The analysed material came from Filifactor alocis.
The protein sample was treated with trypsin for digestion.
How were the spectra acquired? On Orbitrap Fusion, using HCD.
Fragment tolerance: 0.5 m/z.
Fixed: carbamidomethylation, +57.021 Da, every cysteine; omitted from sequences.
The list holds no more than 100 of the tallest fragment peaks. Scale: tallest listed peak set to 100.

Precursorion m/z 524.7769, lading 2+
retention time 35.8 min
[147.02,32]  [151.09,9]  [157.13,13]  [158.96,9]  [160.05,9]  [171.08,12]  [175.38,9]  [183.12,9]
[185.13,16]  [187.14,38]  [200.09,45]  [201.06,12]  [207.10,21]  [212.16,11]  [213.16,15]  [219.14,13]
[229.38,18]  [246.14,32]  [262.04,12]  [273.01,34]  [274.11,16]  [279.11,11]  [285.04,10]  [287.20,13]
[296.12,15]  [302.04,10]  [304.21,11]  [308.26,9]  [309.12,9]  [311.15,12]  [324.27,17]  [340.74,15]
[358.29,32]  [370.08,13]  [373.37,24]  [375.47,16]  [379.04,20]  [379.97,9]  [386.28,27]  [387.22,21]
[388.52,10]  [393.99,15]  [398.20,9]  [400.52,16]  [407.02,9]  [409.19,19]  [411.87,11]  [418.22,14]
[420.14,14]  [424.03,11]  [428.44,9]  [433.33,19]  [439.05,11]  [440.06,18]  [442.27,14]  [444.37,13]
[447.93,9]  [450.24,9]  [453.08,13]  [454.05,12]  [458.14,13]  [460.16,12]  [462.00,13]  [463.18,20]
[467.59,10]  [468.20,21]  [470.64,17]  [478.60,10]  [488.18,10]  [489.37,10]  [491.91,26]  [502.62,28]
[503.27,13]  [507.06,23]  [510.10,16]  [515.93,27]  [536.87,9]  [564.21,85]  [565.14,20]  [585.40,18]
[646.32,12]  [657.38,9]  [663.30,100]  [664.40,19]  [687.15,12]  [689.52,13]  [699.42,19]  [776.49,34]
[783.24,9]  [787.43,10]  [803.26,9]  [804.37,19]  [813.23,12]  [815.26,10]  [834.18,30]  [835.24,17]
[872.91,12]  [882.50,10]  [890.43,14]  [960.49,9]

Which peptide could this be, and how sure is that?
SANIVGQTMK
Est. probability: 0.99

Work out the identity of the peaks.
663.30 → y6+
564.21 → y5+
273.01 → b3+
776.49 → y7+
147.02 → y1+
515.93 → parent-H2O++
386.28 → b4+
507.06 → y4+
468.20 → b5-NH3+
565.14 → y5+ 13C
379.04 → y3+
664.40 → y6+ 13C
890.43 → y8+
158.96 → b2+